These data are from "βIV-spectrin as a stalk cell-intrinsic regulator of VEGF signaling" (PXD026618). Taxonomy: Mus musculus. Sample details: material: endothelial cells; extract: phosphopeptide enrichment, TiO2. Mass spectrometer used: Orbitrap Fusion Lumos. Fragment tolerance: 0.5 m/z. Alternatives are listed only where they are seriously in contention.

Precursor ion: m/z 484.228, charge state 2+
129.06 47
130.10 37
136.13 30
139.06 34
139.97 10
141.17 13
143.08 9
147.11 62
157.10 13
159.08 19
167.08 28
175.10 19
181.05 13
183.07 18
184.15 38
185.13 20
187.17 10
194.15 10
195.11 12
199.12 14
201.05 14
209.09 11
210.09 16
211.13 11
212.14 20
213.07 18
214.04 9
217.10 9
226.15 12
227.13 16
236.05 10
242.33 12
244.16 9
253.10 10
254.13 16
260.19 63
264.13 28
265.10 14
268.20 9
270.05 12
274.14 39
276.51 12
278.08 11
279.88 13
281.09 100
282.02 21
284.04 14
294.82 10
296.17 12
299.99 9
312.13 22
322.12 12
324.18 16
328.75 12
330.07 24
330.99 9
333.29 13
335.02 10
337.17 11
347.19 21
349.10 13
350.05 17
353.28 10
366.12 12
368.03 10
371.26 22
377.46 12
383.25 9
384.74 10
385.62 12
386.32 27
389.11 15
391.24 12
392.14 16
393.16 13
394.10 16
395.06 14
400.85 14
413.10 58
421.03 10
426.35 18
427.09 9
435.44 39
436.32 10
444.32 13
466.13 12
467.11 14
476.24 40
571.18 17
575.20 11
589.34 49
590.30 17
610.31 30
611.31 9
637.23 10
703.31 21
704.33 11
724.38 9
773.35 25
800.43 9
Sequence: S(ph)PNLSEIK
Posterior probability: 99%
Modifications: phosphorylation on S1
Chemical formula: C38H67N10O17P
Monoisotopic mass: 966.4423 Da
Precursor neutral mass: 966.441 Da
Peaks accounted for: 129.06 [y1-H2O] | 147.11 [y1] | 167.08 [b2-H3PO4] | 260.19 [y2] | 265.10 [b2] | 281.09 [b3-H3PO4] | 371.26 [y3-H2O] | 435.44 [prec-H3PO4^2+] | 476.24 [y4] | 589.34 [y5] | 590.30 [y5 M+1] | 610.31 [b6-H3PO4] | 611.31 [b6-H3PO4 M+1] | 703.31 [y6] | 704.33 [y6 M+1] | 800.43 [y7]